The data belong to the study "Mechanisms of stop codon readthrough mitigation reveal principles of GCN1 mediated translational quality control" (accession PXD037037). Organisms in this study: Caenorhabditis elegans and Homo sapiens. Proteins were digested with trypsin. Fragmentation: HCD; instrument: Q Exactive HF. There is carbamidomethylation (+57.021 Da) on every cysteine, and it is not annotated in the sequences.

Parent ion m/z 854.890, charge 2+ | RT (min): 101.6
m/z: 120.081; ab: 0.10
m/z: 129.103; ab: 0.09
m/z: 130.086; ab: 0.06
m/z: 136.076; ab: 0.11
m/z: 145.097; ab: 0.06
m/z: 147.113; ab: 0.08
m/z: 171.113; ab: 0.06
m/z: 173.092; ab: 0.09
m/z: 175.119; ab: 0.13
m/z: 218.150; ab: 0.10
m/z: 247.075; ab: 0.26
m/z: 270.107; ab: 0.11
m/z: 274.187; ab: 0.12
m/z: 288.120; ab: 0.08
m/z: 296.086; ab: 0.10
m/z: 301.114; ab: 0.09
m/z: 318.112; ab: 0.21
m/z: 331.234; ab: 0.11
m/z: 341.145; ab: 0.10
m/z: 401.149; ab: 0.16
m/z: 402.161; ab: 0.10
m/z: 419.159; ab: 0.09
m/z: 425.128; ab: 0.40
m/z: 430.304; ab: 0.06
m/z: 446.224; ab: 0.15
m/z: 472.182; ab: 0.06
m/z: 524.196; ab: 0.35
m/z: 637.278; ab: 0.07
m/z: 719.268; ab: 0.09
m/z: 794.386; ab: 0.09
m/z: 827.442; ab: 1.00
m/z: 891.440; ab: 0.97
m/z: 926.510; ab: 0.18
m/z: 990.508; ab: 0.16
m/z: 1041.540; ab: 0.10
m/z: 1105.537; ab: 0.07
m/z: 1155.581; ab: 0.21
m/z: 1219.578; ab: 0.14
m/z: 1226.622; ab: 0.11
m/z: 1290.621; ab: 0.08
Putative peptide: MDATANDVPPM(ox)FEVR
Reliability: very high
Formula: C72H113N19O25S2
Theoretical neutral mass: 1707.7596 Da
Matched intensity: 75%
Bond coverage: 10 of 14
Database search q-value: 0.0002
From protein: Protein disulfide-isomerase (pdi-3, G5ED07)
Position in protein: 419-433
Protein's organism: Caenorhabditis elegans
Observed mass: 1707.765 Da
Order not shown by the fragments: M1-D2, P10-E13
Interpreted peaks:
m/z: 120.081; ab: 0.10; assignment: imm F
m/z: 129.103; ab: 0.09; assignment: n/a
m/z: 130.086; ab: 0.06; assignment: n/a
m/z: 136.076; ab: 0.11; assignment: n/a
m/z: 145.097; ab: 0.06; assignment: internal AT-CO
m/z: 147.113; ab: 0.08; assignment: n/a
m/z: 171.113; ab: 0.06; assignment: n/a
m/z: 173.092; ab: 0.09; assignment: internal AT
m/z: 175.119; ab: 0.13; assignment: y1
m/z: 218.150; ab: 0.10; assignment: n/a
m/z: 247.075; ab: 0.26; assignment: b2
m/z: 270.107; ab: 0.11; assignment: internal DAT-H2O
m/z: 274.187; ab: 0.12; assignment: y2
m/z: 288.120; ab: 0.08; assignment: internal DAT
m/z: 296.086; ab: 0.10; assignment: n/a
m/z: 301.114; ab: 0.09; assignment: internal AND
m/z: 318.112; ab: 0.21; assignment: b3
m/z: 331.234; ab: 0.11; assignment: n/a
m/z: 341.145; ab: 0.10; assignment: n/a
m/z: 401.149; ab: 0.16; assignment: b4-H2O
m/z: 402.161; ab: 0.10; assignment: internal TAND
m/z: 419.159; ab: 0.09; assignment: b4
m/z: 425.128; ab: 0.40; assignment: n/a
m/z: 430.304; ab: 0.06; assignment: n/a
m/z: 446.224; ab: 0.15; assignment: y7²⁺
m/z: 472.182; ab: 0.06; assignment: b5-H2O
m/z: 524.196; ab: 0.35; assignment: n/a
m/z: 637.278; ab: 0.07; assignment: n/a
m/z: 719.268; ab: 0.09; assignment: b7
m/z: 794.386; ab: 0.09; assignment: y6
m/z: 827.442; ab: 1.00; assignment: y7-CH4SO
m/z: 891.440; ab: 0.97; assignment: y7
m/z: 926.510; ab: 0.18; assignment: y8-CH4SO
m/z: 990.508; ab: 0.16; assignment: y8
m/z: 1041.540; ab: 0.10; assignment: y9-CH4SO
m/z: 1105.537; ab: 0.07; assignment: y9
m/z: 1155.581; ab: 0.21; assignment: y10-CH4SO
m/z: 1219.578; ab: 0.14; assignment: y10
m/z: 1226.622; ab: 0.11; assignment: y11-CH4SO
m/z: 1290.621; ab: 0.08; assignment: y11